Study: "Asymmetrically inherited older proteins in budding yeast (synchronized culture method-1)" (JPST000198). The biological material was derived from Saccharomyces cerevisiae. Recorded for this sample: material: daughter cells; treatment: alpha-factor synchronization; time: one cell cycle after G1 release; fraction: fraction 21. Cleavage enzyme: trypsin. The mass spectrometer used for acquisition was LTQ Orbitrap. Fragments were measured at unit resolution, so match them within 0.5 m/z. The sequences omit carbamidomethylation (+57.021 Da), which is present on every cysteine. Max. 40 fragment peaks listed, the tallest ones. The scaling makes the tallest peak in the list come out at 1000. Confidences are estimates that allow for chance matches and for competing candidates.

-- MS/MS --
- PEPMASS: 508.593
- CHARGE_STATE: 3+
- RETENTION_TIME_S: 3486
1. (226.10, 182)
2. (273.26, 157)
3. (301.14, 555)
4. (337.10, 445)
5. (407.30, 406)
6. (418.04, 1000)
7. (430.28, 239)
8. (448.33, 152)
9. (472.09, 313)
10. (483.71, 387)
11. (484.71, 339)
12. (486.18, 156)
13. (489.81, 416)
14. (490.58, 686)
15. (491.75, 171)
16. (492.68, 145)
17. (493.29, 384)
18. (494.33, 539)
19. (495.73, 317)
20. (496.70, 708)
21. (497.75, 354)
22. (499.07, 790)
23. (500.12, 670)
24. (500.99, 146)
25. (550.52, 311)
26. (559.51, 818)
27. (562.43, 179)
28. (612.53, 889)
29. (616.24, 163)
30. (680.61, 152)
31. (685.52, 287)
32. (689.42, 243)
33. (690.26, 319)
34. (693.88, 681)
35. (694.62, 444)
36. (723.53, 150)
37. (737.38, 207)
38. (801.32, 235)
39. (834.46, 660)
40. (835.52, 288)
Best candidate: HYFNKPSQDLFK
Certainty: very high, 99%
PTMs: none
Molecular formula: C72H102N18O19
Monoisotopic mass: 1522.7569 Da
Matched intensity: 44%
Bond coverage: 9 of 11
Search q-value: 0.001
From protein: Sulfite reductase [NADPH] subunit beta (MET5, P47169)
Protein's organism: Saccharomyces cerevisiae
Neutral mass: 1522.757 Da
Order not shown by the fragments: S7-D9
Marked peaks:
407.30: y3
737.38: y6
834.46: y7
418.04: y7(2+)
612.53: y10(2+)
693.88: y11(2+)
301.14: b2
448.33: b3
562.43: b4
690.26: b5
559.51: b9(2+)
616.24: b10(2+)
689.42: b11(2+)
430.28: b3-18
680.61: b11-18(2+)
835.52: y7 13C